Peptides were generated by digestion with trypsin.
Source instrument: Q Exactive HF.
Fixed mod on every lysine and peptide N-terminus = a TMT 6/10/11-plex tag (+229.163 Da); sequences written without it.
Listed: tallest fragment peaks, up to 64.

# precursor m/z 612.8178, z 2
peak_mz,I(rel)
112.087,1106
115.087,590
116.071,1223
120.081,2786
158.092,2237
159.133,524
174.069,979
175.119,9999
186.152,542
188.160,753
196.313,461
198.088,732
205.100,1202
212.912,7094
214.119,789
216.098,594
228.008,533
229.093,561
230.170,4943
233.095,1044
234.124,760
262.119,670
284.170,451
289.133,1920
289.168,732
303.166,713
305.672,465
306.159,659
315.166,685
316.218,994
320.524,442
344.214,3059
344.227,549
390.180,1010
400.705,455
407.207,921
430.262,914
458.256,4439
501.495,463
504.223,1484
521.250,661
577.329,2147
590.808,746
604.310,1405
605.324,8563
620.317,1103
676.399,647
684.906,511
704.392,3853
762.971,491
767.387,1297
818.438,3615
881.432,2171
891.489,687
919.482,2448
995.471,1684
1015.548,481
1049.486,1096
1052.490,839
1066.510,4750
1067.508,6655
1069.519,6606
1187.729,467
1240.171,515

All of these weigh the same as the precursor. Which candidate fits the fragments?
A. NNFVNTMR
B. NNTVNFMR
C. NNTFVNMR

A
b and y ions matched in the spectrum: 13 for A, 7 for B and 7 for C.

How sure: very strong
Explained peaks:
175.119: y1 +R
306.159: y2 +M
407.207: y3 +T
521.250: y4 +N
620.317: y5 +V
767.387: y6 +F
881.432: y7 +N
344.214: b1 +N
458.256: b2 +N
605.324: b3 +F
704.392: b4 +V
818.438: b5 +N
919.482: b6 +T
158.092: y1-NH3
289.133: y2-NH3
390.180: y3-NH3
504.223: y4-NH3
316.218: a1
430.262: a2
577.329: a3
676.399: a4
891.489: a6
604.310: p-NH3²⁺
198.088: int. NT-H2O
205.100: int. TM-CO
214.119: int. VN
216.098: int. NT
233.095: int. TM
234.124: int. NF-CO
262.119: int. NF
315.166: int. VNT
112.087: imm R-NH3
120.081: imm F
230.170: cleaved tag